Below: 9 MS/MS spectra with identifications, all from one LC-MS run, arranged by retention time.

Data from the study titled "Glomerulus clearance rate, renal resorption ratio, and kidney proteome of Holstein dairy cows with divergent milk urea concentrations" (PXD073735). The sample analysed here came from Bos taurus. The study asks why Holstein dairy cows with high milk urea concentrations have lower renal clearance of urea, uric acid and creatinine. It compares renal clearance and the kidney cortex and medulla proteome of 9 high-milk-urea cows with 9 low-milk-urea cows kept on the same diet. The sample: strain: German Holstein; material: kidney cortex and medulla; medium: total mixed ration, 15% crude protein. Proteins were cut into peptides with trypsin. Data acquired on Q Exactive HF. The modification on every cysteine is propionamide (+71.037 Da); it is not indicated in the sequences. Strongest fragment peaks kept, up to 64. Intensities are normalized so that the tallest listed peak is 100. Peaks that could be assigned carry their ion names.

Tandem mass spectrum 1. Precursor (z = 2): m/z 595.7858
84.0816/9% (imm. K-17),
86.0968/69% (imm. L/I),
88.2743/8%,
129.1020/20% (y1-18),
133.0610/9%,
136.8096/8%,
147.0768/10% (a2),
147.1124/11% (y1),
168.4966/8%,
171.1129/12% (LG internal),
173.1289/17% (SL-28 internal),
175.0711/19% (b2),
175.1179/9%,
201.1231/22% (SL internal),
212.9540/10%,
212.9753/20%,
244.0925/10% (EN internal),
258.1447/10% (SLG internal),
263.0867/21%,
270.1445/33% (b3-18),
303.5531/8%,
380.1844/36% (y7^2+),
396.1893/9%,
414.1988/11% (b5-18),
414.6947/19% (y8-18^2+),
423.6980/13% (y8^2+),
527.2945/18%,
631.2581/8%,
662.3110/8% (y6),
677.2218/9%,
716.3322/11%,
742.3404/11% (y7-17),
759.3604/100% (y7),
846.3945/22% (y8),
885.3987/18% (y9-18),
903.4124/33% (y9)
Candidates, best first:
* SSLGSPGSQENK, 0.99

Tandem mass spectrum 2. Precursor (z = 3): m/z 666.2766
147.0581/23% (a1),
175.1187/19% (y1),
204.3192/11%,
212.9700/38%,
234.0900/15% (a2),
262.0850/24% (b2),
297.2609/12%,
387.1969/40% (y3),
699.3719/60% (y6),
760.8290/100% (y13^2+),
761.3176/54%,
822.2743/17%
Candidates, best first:
* CSSQPSSCCSDPSKPDR, 0.90

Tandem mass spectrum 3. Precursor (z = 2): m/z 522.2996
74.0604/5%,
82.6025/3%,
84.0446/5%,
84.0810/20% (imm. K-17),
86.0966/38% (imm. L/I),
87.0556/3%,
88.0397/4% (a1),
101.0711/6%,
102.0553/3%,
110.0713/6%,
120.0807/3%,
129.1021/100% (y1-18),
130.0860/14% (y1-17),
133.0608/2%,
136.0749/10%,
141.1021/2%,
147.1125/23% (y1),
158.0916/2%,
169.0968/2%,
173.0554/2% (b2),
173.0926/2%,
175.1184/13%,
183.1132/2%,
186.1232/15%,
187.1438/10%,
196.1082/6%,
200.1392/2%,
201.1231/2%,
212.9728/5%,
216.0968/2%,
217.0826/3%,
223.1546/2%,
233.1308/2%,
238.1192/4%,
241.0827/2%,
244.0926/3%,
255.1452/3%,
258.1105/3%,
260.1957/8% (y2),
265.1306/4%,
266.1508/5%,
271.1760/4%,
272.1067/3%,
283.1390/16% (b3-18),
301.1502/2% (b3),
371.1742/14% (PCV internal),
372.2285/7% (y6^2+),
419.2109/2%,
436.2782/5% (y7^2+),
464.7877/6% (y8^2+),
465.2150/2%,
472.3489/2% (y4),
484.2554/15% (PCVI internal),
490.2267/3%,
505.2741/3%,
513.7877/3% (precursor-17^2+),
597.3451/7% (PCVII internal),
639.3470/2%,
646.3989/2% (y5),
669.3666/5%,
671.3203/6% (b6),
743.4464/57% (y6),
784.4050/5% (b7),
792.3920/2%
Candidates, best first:
* DGKPCVIIK, 0.99

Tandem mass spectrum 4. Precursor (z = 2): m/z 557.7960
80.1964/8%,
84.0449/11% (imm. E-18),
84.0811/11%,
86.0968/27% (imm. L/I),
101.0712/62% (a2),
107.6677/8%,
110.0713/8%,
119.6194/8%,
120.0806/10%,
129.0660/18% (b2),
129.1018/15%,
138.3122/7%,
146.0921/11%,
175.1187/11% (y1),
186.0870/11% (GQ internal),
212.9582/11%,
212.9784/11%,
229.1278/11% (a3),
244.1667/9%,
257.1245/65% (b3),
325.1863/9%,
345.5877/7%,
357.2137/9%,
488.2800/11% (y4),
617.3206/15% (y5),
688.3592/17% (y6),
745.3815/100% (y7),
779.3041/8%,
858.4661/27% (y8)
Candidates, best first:
* AGQLGAEELAR, 0.99

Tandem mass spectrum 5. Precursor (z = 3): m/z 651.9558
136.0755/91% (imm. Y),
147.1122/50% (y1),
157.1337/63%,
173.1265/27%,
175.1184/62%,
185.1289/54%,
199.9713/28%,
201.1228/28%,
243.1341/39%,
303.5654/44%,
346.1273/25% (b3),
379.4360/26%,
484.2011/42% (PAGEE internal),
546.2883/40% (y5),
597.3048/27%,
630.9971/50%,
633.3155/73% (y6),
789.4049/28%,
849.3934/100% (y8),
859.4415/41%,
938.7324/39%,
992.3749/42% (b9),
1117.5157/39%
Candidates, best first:
* ETDYPAGEELSESGQVDK, 0.90

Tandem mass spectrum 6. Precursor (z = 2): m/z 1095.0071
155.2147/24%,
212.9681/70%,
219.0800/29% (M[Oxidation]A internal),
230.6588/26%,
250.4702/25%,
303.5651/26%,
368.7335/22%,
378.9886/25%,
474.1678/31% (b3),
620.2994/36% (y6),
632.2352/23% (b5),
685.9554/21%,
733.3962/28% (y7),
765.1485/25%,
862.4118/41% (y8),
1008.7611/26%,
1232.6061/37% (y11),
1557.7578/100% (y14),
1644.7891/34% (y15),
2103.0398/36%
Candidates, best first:
* YYM[Oxidation]ASPDLEIQEINASNSK, 0.90

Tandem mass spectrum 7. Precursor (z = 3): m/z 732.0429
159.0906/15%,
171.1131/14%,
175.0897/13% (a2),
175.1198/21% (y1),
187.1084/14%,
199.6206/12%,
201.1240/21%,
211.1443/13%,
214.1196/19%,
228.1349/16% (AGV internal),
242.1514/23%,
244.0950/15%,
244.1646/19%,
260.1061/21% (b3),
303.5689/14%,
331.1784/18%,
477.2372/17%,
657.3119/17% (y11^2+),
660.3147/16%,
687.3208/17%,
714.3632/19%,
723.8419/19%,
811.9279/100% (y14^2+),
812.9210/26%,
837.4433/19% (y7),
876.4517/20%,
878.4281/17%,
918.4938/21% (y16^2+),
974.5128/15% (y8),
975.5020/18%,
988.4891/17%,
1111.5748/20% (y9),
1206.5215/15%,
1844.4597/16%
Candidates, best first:
* MAGVNVPLVAMHHAYVVTER, 0.90

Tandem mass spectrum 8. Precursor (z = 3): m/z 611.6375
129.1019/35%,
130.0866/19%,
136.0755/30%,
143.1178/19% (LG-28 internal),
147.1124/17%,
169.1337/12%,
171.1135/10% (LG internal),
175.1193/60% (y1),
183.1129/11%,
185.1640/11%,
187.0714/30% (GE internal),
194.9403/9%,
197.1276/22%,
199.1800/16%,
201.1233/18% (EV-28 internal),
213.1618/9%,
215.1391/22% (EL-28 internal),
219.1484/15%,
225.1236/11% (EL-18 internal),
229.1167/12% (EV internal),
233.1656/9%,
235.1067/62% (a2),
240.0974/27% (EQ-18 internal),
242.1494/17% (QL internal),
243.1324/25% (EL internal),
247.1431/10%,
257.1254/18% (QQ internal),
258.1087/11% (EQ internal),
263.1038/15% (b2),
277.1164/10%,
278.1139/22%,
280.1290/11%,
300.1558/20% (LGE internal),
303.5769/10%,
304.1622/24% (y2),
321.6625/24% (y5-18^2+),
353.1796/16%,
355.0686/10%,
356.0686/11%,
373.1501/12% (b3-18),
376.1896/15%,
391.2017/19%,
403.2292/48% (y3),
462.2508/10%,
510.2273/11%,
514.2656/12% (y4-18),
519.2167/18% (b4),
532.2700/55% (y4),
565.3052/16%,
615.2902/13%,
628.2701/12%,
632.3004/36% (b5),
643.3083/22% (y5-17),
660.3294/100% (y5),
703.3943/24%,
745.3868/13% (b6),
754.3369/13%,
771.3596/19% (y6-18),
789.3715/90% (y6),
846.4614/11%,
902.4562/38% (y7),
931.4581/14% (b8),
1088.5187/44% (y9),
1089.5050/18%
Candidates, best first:
* DFQQLLGELEQEVER, 0.99

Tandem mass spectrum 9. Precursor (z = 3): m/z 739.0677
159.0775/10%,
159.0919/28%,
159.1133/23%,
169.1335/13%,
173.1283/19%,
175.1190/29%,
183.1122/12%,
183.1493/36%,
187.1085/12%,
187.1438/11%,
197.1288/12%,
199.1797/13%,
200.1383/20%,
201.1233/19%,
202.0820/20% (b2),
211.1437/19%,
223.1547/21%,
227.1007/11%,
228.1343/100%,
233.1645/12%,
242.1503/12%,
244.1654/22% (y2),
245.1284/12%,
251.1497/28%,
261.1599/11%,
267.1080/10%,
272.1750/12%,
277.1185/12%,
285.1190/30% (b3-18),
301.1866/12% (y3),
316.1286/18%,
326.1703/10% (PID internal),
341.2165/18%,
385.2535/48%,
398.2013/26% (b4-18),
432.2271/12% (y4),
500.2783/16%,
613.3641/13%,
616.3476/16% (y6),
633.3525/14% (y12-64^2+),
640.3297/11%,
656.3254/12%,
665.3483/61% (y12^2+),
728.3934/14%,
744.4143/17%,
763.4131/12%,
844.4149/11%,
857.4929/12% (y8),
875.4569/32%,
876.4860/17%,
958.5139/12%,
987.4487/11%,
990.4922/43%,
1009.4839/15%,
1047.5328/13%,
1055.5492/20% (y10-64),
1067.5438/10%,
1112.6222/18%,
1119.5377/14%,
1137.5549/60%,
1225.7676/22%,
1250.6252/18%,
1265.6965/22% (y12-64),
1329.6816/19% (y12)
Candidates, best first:
* NSTIIFPLPIDM[Oxidation]LQAIMGPK, 0.90
Likely also present: LNIFDFDIDPLR [z=2] - 175.12: y1, 228.13: b2, 341.22: b3, 385.25: y3, 500.28: y4, 613.36: y5, 728.39: y6, 875.46: y7, 990.49: y8, 1137.55: y9